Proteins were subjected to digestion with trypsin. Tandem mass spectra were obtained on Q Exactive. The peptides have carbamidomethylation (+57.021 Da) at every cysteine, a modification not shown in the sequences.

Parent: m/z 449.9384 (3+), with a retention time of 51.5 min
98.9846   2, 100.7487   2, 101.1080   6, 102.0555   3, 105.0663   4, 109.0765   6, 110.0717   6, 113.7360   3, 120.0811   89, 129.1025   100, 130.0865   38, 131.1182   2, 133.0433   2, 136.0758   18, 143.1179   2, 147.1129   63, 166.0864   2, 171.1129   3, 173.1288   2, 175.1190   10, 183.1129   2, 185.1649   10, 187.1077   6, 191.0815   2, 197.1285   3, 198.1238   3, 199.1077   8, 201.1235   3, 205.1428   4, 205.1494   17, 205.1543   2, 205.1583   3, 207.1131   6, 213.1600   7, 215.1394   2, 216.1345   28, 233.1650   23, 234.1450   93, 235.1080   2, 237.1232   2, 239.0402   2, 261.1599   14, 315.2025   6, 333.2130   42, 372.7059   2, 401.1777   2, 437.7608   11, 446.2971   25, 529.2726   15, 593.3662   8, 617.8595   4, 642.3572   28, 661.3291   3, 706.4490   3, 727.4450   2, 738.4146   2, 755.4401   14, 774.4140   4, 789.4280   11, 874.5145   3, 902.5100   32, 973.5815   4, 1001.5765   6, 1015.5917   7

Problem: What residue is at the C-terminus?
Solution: Lysine, written K.

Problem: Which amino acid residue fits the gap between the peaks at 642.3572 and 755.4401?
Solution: The residue matching the gap of 113.0829 is leucine or isoleucine (L/I), residue mass 113.0841.

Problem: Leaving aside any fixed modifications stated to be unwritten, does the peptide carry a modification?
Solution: No modification to report.

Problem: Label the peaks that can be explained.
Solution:
y1: 147.11
y2: 234.15
y3: 333.21
y4: 446.30
y5: 593.37
y6: 706.45
y10^2+: 617.86
b5: 642.36
b6: 755.44
b7: 902.51
b8: 1015.59
y1-18: 129.10
y1-17: 130.09
y2-18: 216.13
y3-18: 315.20
y4-17^2+: 215.14
b6-17: 738.41
a6: 727.45
a7: 874.51
internal IV-28: 185.16
internal VS: 187.11
internal IV: 213.16
internal LF-28: 233.17
internal LF: 261.16
internal RED: 401.18
internal KRED: 529.27
K immonium: 101.11
E immonium: 102.06
F immonium: 120.08

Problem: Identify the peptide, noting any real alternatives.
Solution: IKREDLFIVSK
Conf.: firm, 99%
Alternative assignments: none in contention

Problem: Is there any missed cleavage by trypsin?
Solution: missed=2; after K2 and R3.

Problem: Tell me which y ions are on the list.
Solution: y1, y2, y3, y4, y5, y6 and y10.